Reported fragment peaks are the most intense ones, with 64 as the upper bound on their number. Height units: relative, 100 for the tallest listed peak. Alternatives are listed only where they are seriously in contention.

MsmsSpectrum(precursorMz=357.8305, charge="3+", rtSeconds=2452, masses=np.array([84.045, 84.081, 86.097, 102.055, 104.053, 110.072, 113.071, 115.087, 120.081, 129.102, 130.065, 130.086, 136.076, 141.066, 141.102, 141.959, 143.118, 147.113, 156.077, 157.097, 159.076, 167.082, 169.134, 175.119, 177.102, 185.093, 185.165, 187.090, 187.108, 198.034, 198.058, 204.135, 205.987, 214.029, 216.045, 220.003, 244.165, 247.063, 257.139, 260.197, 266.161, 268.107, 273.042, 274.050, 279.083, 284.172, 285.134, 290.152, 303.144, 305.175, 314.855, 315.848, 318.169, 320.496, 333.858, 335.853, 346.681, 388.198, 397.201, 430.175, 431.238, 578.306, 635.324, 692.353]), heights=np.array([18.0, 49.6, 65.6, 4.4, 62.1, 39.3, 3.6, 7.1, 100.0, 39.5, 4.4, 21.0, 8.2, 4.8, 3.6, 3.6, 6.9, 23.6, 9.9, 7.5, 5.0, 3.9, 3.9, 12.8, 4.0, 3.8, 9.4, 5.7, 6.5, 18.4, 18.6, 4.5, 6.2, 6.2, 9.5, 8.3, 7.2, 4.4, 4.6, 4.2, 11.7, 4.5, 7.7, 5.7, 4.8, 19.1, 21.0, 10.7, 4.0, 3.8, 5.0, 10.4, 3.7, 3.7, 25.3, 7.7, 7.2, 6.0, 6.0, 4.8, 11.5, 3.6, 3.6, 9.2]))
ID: M(ox)MTGGFFHK
Posterior probability: 55%
Other contenders: MM(ox)TGGFFHK (40%)
Localization is not certain.
From protein: 4-aminobutyrate aminotransferase, mitochondrial (ABAT, P80404); Neutral mass: 1070.470 Da
Assigned peaks (best match): 84.081 immonium K-NH3 | 104.053 immonium M | 110.072 immonium H | 120.081 immonium F | 129.102 y1-H2O | 130.086 y1-NH3 | 147.113 y1 | 266.161 y2-H2O | 279.083 b2 | 284.172 y2 | 318.169 y5++ | 346.681 y6++ | 388.198 y7-H2O++ | 397.201 y7++ | 430.175 b5-CH4SO | 431.238 y3 | 578.306 y4 | 635.324 y5 | 692.353 y6

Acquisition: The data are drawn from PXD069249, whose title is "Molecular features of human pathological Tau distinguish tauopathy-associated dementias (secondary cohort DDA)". Sample origin: Homo sapiens. Recorded for this sample: material: brain tissue, Brodmann area 39; extract: sarkosyl-insoluble fraction; clinical group: corticobasal degeneration. Protein cleavage by trypsin. Spectra were acquired by HCD fragmentation; the instrument was Q Exactive HF.